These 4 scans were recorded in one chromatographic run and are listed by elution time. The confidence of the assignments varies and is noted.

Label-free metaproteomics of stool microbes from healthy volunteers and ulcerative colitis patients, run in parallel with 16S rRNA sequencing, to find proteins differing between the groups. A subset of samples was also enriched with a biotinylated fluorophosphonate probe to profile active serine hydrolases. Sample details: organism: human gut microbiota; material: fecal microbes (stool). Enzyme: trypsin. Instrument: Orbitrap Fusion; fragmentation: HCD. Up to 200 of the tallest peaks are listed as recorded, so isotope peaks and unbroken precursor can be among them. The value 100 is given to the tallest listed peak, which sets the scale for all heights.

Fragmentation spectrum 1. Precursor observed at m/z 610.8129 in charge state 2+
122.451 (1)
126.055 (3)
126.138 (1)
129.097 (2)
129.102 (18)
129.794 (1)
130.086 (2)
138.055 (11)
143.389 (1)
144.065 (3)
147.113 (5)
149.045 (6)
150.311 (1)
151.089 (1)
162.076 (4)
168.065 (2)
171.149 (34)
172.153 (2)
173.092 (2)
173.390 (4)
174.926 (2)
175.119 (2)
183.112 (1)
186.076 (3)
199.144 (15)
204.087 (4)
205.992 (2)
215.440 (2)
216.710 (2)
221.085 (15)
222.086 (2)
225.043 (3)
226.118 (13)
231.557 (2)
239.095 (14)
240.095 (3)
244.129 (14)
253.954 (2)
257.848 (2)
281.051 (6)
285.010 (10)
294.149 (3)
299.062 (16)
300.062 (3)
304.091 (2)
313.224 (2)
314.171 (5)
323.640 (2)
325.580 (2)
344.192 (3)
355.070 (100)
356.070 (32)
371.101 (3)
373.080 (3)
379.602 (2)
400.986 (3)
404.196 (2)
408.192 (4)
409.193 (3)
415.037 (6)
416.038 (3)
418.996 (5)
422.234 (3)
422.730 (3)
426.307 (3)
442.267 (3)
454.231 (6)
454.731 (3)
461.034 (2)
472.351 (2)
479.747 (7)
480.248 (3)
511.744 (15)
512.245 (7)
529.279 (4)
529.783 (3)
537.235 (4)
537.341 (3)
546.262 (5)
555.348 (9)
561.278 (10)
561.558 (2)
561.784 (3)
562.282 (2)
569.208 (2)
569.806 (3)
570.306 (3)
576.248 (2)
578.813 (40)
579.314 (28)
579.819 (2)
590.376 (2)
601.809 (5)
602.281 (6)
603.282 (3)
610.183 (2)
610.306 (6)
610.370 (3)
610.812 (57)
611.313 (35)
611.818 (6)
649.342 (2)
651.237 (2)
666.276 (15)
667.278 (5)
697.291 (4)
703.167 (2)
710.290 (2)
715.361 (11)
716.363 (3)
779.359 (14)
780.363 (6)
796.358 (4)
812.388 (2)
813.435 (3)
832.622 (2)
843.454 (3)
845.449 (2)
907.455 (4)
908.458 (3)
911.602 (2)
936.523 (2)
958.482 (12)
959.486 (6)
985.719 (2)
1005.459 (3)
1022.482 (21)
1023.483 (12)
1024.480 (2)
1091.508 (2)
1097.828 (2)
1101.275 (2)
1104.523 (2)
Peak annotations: nothing assigned
Best match: none found

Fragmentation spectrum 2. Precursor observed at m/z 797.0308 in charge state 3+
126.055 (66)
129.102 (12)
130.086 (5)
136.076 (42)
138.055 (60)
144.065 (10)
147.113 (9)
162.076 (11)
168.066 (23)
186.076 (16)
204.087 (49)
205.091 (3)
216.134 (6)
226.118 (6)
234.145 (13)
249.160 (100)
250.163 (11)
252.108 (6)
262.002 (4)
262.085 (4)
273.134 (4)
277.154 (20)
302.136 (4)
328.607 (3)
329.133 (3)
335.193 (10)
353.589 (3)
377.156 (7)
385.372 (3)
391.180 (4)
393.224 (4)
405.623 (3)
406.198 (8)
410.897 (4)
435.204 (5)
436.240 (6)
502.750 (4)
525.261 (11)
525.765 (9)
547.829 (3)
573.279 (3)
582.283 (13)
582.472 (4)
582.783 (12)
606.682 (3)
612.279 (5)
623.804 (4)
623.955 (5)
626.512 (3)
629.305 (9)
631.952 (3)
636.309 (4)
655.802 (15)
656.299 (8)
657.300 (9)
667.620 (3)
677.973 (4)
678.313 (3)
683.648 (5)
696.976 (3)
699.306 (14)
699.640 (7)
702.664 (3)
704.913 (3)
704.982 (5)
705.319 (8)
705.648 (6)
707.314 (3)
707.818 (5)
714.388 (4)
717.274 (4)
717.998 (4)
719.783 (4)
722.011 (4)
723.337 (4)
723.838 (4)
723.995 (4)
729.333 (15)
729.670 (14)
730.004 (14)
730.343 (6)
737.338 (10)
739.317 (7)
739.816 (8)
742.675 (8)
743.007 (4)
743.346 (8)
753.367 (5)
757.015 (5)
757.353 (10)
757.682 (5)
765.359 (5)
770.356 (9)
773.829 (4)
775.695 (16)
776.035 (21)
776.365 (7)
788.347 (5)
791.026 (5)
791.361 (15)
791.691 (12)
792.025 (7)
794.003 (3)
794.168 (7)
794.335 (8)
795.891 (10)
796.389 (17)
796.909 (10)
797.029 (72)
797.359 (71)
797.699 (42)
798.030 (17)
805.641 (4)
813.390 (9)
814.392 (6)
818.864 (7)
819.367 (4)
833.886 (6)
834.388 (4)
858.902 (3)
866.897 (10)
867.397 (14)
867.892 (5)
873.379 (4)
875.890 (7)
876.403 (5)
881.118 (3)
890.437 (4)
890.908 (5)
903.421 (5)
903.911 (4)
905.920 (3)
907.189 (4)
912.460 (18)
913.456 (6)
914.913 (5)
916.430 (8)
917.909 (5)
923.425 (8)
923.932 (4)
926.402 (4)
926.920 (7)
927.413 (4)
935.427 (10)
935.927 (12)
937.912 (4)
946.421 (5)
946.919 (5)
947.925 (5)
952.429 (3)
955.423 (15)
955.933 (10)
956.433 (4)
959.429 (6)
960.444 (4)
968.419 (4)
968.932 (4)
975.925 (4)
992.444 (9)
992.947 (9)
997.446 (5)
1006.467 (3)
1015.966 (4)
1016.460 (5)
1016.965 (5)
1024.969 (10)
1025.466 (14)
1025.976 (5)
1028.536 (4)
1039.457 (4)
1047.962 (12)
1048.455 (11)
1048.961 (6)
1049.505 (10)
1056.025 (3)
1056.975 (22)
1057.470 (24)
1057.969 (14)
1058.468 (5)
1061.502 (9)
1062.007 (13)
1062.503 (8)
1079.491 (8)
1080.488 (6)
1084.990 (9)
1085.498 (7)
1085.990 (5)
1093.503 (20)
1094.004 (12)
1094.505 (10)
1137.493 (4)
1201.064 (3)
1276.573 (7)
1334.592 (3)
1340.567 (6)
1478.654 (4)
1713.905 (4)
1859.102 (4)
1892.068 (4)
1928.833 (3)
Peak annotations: 147.113 = y1 +K | 234.145 = y2 +S | 335.193 = y3 +T | 436.240 = y4 +T | 753.367 = y5 +N(hexnac) | 916.430 = y6 +Y | 1079.491 = y7 +Y | 1340.567 = y9 +NM(ox) | 739.317 = y10^2+ +H | 866.897 = y13^2+ +GVV | 935.427 = y14^2+ +H | 992.444 = y15^2+ +N | 1056.975 = y16^2+ +E | 704.982 = y16^3+ | 742.675 = y17^3+ +I | 277.154 = b2 +YI | 406.198 = b3 +E | 657.300 = b5 +NH | 813.390 = b7 +GV | 912.460 = b8 +V | 525.261 = b9^2+ +H | 582.283 = b10^2+ +N | 655.802 = b11^2+ +M(ox) | 737.338 = b12^2+ +Y | 818.864 = b13^2+ +Y | 129.102 = y1-H2O | 130.086 = y1-NH3 | 216.134 = y2-H2O | 1276.573 = y9-CH4SO | 707.314 = y10-CH4SO^2+ | 903.421 = y14-CH4SO^2+ | 926.920 = y14-NH3^2+ | 960.444 = y15-CH4SO^2+ | 1024.969 = y16-CH4SO^2+ | 1047.962 = y16-H2O^2+ | 573.279 = b10-H2O^2+ | 968.419 = b14-H2O^2+ | 249.160 = a2 | 629.305 = a5 | 775.695 = parent-CH4SO^3+ | 791.026 = parent-H2O^3+ | 791.361 = parent-NH3^3+ | 797.029 = parent^3+ | 252.108 = int(NH) | 262.085 = int(NM(ox)) | 393.224 = int(HGVV) | 136.076 = imm(Y) | 250.163 = a2 isotope | 525.765 = b9^2+ isotope | 582.783 = b10^2+ isotope | 656.299 = b11^2+ isotope | 705.319 = y16^3+ isotope | 705.648 = y16^3+ 2nd isotope | 707.818 = y10-CH4SO^2+ isotope | 739.816 = y10^2+ isotope | 743.007 = y17^3+ isotope | 743.346 = y17^3+ 2nd isotope | 776.035 = parent-CH4SO^3+ isotope | 776.365 = parent-CH4SO^3+ 2nd isotope | 791.691 = parent-NH3^3+ isotope | 792.025 = parent-NH3^3+ 2nd isotope | 797.359 = parent^3+ isotope | 797.699 = parent^3+ 2nd isotope | 798.030 = parent^3+ 3rd isotope | 814.392 = b7 isotope | 819.367 = b13^2+ isotope | 867.397 = y13^2+ isotope | 867.892 = y13^2+ 2nd isotope | 913.456 = b8 isotope | 927.413 = y14-NH3^2+ isotope | 935.927 = y14^2+ isotope | 992.947 = y15^2+ isotope | 1025.466 = y16-CH4SO^2+ isotope | 1025.976 = y16-CH4SO^2+ 2nd isotope | 1048.455 = y16-H2O^2+ isotope | 1048.961 = y16-H2O^2+ 2nd isotope | 1057.470 = y16^2+ isotope | 1057.969 = y16^2+ 2nd isotope | 1058.468 = y16^2+ 3rd isotope | 1080.488 = y7 isotope
Best match: YIENHGVVHNM(ox)YYN(hexnac)TTSK
P(correct): 85%
Other possibilities: YIENHGVVHNM(ox)YYNT(hexnac)TSK - 5%
Positional isomers that this scan does not fully resolve.
PTMs: oxidation on M11 and an N-acetylhexosamine on N14; Precursor error: +0.6 ppm; Backbone bonds with an ion: 16 of 17; Residues the ladder does not order: G6-V7

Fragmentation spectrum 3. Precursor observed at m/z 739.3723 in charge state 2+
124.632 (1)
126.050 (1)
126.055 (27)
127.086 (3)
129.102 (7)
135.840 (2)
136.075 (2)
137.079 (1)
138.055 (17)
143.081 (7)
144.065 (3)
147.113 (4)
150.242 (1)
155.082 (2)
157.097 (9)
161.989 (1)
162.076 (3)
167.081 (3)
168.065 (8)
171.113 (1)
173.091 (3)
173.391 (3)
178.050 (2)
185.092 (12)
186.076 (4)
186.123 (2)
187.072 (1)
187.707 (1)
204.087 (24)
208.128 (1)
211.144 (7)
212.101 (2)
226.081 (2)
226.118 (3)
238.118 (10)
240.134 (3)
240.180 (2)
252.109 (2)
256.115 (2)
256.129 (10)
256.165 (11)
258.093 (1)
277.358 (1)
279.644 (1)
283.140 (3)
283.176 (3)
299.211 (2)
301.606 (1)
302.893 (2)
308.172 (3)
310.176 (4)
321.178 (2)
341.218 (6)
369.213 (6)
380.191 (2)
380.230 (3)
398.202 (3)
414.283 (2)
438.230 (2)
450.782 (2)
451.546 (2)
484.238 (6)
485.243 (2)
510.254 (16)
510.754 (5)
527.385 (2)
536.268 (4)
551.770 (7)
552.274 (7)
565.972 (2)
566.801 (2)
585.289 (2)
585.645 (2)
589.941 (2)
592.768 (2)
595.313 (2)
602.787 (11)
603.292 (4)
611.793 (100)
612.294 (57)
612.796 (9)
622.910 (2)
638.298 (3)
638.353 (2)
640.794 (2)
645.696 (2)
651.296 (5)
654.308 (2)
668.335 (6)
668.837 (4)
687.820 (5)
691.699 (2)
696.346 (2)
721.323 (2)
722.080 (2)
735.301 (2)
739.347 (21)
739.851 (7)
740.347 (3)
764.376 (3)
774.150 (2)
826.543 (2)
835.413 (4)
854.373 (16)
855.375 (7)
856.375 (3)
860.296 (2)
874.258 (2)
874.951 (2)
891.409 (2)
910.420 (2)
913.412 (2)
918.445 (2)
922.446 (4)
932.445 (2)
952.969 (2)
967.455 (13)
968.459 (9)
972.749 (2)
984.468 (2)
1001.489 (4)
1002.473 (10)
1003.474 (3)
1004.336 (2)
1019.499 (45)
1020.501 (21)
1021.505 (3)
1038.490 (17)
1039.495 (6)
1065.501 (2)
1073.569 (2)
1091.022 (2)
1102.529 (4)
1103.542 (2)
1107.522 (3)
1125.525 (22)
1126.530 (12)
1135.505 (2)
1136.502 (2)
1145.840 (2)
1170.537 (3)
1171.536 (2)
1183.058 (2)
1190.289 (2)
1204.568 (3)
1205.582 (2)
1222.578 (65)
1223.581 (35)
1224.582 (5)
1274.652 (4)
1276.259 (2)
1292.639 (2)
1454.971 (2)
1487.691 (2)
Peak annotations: 147.113 = y1 +K | 321.178 = y3 +SS | 638.298 = y4 +N(hexnac) | 854.373 = y6 +DT | 967.455 = y7 +L | 1038.490 = y8 +A | 1125.525 = y9 +S | 1222.578 = y10 +P | 611.793 = y10^2+ | 668.335 = y11^2+ +I | 143.081 = b2 +AA | 256.165 = b3 +I | 129.102 = y1-H2O | 1107.522 = y9-H2O | 1204.568 = y10-H2O | 602.787 = y10-H2O^2+ | 157.097 = int(PS-CO) | 167.081 = int(PS-H2O) | 185.092 = int(PS) | 211.144 = int(IP) | 238.118 = int(PSA-H2O) | 256.129 = int(PSA) | 369.213 = int(AIPS) | 484.238 = int(PSALD) | 585.289 = int(PSALDT) | 485.243 = int(PSALD) isotope | 603.292 = y10-H2O^2+ isotope | 612.294 = y10^2+ isotope | 612.796 = y10^2+ 2nd isotope | 668.837 = y11^2+ isotope | 855.375 = y6 isotope | 856.375 = y6 2nd isotope | 968.459 = y7 isotope | 1039.495 = y8 isotope | 1126.530 = y9 isotope | 1223.581 = y10 isotope | 1224.582 = y10 2nd isotope
Best match: AAIPSALDTN(hexnac)SSK
P(correct): 70%
Other possibilities: AAIPS(hexnac)ALDTNSSK - 10%; anything else - 20%
Positional isomers that this scan does not fully resolve.

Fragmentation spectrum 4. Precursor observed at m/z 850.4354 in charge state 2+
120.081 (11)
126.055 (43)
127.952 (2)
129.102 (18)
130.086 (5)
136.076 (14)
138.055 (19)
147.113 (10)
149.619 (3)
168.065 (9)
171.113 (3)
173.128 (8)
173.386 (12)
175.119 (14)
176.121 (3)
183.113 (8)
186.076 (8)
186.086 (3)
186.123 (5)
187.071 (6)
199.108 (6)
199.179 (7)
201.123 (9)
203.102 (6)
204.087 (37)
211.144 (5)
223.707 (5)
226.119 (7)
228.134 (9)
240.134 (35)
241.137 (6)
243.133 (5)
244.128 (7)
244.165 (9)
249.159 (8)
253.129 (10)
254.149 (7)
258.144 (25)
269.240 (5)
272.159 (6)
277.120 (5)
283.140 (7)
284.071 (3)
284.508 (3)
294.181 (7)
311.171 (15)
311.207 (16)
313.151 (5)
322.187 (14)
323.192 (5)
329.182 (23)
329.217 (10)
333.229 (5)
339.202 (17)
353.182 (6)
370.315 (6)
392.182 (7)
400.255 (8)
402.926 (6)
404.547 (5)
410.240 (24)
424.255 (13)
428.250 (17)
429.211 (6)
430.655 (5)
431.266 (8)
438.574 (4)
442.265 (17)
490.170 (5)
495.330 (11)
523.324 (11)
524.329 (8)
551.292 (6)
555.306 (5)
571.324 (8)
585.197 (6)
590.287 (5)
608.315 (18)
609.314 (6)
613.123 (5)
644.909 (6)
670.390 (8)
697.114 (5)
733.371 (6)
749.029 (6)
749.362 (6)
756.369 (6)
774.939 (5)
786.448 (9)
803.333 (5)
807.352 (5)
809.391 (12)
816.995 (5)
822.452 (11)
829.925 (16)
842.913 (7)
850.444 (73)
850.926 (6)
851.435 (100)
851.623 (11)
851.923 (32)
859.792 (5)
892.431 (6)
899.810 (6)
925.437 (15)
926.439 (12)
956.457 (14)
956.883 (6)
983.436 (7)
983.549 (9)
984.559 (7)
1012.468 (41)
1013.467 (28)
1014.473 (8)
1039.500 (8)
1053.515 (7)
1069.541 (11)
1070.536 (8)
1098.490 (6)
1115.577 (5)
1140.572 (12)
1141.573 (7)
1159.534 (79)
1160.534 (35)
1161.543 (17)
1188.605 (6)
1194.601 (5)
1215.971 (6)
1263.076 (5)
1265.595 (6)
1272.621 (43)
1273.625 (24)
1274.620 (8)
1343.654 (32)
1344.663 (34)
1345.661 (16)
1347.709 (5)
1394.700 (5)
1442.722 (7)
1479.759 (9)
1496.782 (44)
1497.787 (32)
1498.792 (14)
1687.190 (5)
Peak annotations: 175.119 = y1 +R | 322.187 = y2 +F | 551.292 = y4 +TQ | 608.315 = y5 +G | 925.437 = y6 +N(hexnac) | 1012.468 = y7 +S | 1159.534 = y8 +F | 1272.621 = y9 +L | 1343.654 = y10 +A | 1442.722 = y11 +V | 258.144 = b3 +VGT | 428.250 = b5 +VA | 240.134 = b3-H2O | 339.202 = b4-H2O | 410.240 = b5-H2O | 523.324 = b6-H2O | 670.390 = b7-H2O | 129.102 = a2 | 400.255 = a5 | 254.149 = int(TVA-H2O) | 272.159 = int(TVA) | 329.182 = int(GTVA) | 431.266 = int(VALF) | 120.081 = imm(F) | 176.121 = y1 isotope | 241.137 = b3-H2O isotope | 323.192 = y2 isotope | 609.314 = y5 isotope | 926.439 = y6 isotope | 1013.467 = y7 isotope | 1014.473 = y7 2nd isotope | 1160.534 = y8 isotope | 1161.543 = y8 2nd isotope | 1273.625 = y9 isotope | 1274.620 = y9 2nd isotope | 1344.663 = y10 isotope | 1345.661 = y10 2nd isotope
Best match: VGTVALFSN(hexnac)GTQFR
P(correct): 90%
PTMs: an N-acetylhexosamine on N9; Precursor error: -0.9 ppm; Backbone bonds with an ion: 10 of 13; Residues the ladder does not order: V1-T3, T11-Q12